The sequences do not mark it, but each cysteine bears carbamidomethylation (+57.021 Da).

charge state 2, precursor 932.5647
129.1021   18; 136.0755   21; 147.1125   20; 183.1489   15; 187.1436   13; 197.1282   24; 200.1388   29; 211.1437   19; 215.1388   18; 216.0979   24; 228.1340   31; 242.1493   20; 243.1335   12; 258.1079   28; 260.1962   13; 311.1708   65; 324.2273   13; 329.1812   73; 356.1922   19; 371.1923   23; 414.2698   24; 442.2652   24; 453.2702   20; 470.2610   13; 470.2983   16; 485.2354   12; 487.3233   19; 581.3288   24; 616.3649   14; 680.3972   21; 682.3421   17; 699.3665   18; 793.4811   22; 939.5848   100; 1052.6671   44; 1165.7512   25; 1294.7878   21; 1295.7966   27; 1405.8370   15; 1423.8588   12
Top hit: no confident match

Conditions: Digestion was done with trypsin. MS2 spectra: HCD, acquired on Q Exactive.